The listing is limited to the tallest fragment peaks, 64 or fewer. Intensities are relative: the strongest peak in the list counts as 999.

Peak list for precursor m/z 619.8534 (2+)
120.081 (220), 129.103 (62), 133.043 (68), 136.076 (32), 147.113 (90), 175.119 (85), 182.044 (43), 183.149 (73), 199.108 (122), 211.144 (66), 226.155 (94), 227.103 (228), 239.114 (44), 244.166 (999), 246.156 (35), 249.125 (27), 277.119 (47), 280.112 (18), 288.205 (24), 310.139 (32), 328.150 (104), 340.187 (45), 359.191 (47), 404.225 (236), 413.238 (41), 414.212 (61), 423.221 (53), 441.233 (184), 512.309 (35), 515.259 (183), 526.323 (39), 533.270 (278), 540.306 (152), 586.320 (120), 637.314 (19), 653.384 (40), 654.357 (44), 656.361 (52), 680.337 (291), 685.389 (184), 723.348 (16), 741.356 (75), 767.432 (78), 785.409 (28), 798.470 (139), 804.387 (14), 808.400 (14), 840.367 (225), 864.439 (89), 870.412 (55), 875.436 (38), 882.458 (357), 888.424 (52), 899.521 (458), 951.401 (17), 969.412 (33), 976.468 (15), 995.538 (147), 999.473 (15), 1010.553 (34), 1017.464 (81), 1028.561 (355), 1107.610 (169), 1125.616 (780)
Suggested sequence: IPETLVNIDPK
Reliability: confident
Next best: -
PTMs: none
Intensity explained: 62%
Species: Trichoplusia ni
Measured neutral mass: 1237.692 Da
Residues the ladder does not order: none
Fragment ions:
- y(1)-H2O, 129.103
- y(1), 147.113
- a(2), 183.149
- int PE-CO, 199.108
- b(2), 211.144
- y(2)-H2O, 226.155
- int PE, 227.103
- y(2), 244.166
- int PET-H2O, 310.139
- int PET, 328.150
- b(3), 340.187
- y(3), 359.191
- a(4), 413.238
- b(4)-H2O, 423.221
- b(4), 441.233
- int PETLV, 540.306
- y(5), 586.320
- b(6), 653.384
- y(6), 685.389
- b(7), 767.432
- y(7), 798.470
- y(8), 899.521
- b(9), 995.538
- y(9)-H2O, 1010.553
- y(9), 1028.561
- y(10)-H2O, 1107.610
- y(10), 1125.616

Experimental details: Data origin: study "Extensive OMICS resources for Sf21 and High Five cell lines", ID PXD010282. Organisms in this study: Spodoptera frugiperda and Trichoplusia ni. Sample conditions: strain: High Five; material: cells; extract: tryptic peptides, high pH reversed-phase prefractionated; method: MaxQuant Andromeda peak list, HCD FTMS. Proteins were cut into peptides with trypsin. Processing: isotope clusters collapsed and converted to charge 1; other peaks left as measured.